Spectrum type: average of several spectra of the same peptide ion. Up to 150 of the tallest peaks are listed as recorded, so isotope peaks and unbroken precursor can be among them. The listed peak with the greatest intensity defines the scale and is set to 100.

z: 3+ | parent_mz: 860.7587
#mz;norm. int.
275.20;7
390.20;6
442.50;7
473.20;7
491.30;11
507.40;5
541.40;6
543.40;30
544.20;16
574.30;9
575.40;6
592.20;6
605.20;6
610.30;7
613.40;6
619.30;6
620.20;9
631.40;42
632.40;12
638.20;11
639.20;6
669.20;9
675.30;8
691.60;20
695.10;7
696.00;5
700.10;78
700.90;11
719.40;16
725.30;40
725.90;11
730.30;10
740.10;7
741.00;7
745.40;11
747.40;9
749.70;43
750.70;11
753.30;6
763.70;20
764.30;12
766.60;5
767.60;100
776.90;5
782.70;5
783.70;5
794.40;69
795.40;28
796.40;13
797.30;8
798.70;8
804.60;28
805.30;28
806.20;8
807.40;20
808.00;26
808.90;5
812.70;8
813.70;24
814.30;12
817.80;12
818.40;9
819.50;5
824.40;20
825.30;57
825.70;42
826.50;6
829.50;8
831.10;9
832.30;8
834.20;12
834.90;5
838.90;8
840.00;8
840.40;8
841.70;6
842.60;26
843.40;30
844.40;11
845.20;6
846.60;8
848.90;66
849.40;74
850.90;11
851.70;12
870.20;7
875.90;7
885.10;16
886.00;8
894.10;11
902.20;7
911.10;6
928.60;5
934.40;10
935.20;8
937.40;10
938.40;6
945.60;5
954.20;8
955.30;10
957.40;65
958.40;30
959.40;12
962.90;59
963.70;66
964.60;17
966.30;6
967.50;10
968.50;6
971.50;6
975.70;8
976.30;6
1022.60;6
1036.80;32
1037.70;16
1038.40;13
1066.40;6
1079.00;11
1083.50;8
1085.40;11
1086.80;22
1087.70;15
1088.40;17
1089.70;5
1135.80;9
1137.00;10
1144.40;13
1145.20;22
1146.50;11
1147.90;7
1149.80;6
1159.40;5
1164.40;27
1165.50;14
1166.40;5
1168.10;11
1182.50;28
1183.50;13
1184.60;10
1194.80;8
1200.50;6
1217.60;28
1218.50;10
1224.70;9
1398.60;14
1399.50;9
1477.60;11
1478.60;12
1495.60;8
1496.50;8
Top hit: EYDTFGELKVPTDKYYGAQTVR - very strong
Modifications: none; Chemical formula: C117H174N28O38; Theoretical neutral mass: 2579.2544 Da; Matched intensity: 33%; Bond coverage: 14 of 21; Protein match: Fumarate hydratase, mitochondrial (Fh, P14408); Order not fixed by the main ion series: E1-D3, P11-T12, A18-R22
Peak labels: 700.10: y12²⁺; 794.40: y7; 957.40: y8; 962.90: y17²⁺; 749.70: y13²⁺; 631.40: y6; 725.30: y19³⁺; 1036.80: y18²⁺; 543.40: y9²⁺; 958.40: y8 13C; 795.40: y7 13C; 1182.50: b10; 813.70: y14²⁺; 885.10: b15-H2O²⁺; 1398.60: y12; 1183.50: b10 13C; 632.40: y6 13C; 894.10: b15²⁺; 1085.40: y9; 638.20: b5-H2O; 934.40: y16²⁺; 937.40: b8-H2O; 955.30: b8; 574.30: y5; 1399.50: y12 13C; 1495.60: b13; 812.70: b14²⁺; 1083.50: b9; 1496.50: b13 13C; 870.20: y15²⁺; 1200.50: y10; 390.20: b3-H2O; 938.40: b8-H2O 13C; 639.20: b5-H2O 13C; 613.40: y6-H2O

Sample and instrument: Organism: Rattus norvegicus. Frag. method: CID. MS2 resolution: low (0.5 m/z tolerance).